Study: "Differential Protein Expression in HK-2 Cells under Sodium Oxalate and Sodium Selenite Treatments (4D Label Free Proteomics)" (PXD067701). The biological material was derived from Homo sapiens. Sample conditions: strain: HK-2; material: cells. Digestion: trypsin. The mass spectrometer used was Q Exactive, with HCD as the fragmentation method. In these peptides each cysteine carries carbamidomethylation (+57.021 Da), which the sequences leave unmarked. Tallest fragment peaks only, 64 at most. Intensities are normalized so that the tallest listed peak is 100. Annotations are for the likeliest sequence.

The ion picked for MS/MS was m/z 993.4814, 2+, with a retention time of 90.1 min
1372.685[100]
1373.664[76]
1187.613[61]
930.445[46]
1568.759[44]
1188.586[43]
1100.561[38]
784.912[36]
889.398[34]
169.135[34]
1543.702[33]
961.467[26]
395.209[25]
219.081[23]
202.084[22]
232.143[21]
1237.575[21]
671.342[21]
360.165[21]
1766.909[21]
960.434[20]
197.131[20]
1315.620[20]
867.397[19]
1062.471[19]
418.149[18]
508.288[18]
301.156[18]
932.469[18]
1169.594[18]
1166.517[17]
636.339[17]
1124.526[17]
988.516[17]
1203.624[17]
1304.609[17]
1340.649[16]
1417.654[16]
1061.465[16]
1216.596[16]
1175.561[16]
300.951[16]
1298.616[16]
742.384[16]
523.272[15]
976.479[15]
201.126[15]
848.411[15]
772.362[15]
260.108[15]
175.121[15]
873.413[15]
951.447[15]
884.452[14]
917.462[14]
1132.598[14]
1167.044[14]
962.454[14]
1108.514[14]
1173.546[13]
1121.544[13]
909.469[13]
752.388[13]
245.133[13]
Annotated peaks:
y1: 175.121
y2: 232.143
y3: 395.209
y4: 508.288
y5: 671.342
y6: 742.384
y7: 873.413
y8: 930.445
y10: 1100.561
y12: 1315.620
y13: 1372.685
y15: 1568.759
y15^2: 784.912
y11-H2O: 1169.594
y12-NH3: 1298.616
a2: 219.081
int(GMA): 260.108
Best candidate: DMGNPVGQSGLGMAYLYGR
Est. probability: 99%
Modified residues: none | Explained intensity: 33% | Protein match: Protein sel-1 homolog 1 (SEL1L, Q9UBV2) | Residues: 443-461 | Species: Homo sapiens | Order not fixed by the main ion series: D1-N4, P5-V6, Q8-S9, G10-L11